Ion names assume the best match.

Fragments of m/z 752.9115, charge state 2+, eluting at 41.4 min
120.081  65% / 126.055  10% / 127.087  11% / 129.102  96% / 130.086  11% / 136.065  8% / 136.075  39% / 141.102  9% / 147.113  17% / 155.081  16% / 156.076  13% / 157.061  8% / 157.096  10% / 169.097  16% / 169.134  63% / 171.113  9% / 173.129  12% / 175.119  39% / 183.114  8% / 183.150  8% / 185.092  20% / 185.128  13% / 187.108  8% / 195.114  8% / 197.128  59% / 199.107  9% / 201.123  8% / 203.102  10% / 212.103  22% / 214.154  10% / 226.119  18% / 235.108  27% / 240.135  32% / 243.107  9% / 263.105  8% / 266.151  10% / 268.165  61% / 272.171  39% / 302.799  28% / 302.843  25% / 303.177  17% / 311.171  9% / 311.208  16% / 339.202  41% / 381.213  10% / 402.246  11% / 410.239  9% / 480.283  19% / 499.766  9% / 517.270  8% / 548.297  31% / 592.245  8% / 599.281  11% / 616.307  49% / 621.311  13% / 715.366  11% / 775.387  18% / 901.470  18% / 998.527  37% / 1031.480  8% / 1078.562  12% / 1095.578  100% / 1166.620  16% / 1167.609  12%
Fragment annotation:
- y1, 175.119
- y2, 303.177
- y5, 616.307
- y6, 715.366
- y8, 901.470
- y9, 998.527
- y9²⁺, 499.766
- y10, 1095.578
- y10²⁺, 548.297
- y11, 1166.620
- b3, 240.135
- b4, 339.202
- b5, 410.239
- y5-NH3, 599.281
- y10-NH3, 1078.562
- a4, 311.208
- int APP, 266.151
- int APV, 268.165
- int PPSV, 381.213
- int PPSVV, 480.283
Proposed peptide: AAPVAPPSVVPSEQR
Confidence: 99%
Chemical formula: C66H109N19O21 | Monoisotopic mass: 1503.8045 Da | Precursor mass error: +2.6 ppm | Share of listed intensity explained: 40% | Backbone bonds with an ion: 9 of 14 | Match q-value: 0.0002 | From protein: Protein LTV1 (ALT_6441, A0AAN4PLM7) | Order not fixed by the main ion series: A1-P3, S8-V9, P11-E13

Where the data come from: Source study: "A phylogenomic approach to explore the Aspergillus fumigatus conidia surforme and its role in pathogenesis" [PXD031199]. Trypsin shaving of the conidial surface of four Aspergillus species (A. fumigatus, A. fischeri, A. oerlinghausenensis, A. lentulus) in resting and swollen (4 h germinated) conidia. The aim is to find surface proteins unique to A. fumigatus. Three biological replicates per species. Proteins were cut into peptides with trypsin. Spectrometer: Q Exactive HF.